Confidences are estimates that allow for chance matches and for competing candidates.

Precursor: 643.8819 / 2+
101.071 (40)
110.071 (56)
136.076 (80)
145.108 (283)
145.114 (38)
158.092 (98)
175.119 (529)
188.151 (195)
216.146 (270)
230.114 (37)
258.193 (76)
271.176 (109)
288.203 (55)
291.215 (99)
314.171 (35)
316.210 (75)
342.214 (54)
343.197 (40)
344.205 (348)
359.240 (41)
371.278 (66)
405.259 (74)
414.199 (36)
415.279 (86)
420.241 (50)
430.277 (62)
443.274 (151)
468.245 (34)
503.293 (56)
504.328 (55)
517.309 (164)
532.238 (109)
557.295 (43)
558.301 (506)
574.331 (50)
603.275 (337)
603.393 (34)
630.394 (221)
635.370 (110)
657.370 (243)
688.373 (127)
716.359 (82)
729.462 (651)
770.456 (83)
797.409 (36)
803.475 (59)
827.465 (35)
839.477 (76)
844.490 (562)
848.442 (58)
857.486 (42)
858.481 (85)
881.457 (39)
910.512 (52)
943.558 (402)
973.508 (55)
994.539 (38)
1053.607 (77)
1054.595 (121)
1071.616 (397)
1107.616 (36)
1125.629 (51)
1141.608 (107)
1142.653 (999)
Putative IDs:
1. [+144.1021]-AQVDVLSAALR - 99%
Molecular formula: C53[13C]3H99N16[15N]O17 | Calculated mass: 1285.7476 Da | Precursor error: +1.3 ppm | Intensity explained: 67% | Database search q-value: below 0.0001 | Species: Mus musculus | Precursor neutral mass: 1285.749 Da
Peak labels: 101.071 (imm(Q)) | 145.108 (whole tag) | 158.092 (y1-NH3) | 175.119 (y1) | 188.151 (a1) | 216.146 (b1) | 230.114 (internal-SAA) | 271.176 (y2-NH3) | 288.203 (y2) | 314.171 (internal-VDV) | 316.210 (a2) | 342.214 (y3-NH3) | 343.197 (internal-LSAA) | 344.205 (b2) | 359.240 (y3) | 415.279 (a3) | 430.277 (y4) | 443.274 (b3) | 517.309 (y5) | 558.301 (b4) | 630.394 (y6) | 635.370 (precursor-NH3^2) | 657.370 (b5) | 729.462 (y7) | 770.456 (b6) | 827.465 (y8-NH3) | 839.477 (b7-H2O) | 844.490 (y8) | 857.486 (b7) | 910.512 (b8-H2O) | 943.558 (y9) | 1053.607 (y10-H2O) | 1054.595 (y10-NH3) | 1071.616 (y10)

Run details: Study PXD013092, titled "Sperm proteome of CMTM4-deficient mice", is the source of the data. The sample analysed here came from Mus musculus. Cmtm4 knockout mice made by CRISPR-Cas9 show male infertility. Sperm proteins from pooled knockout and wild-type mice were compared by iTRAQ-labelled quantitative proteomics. Sample conditions: material: sperm; itraq mix: Cmtm4 knockout and wild type. Enzymatic digestion was performed using trypsin. For these measurements the instrument was Q Exactive.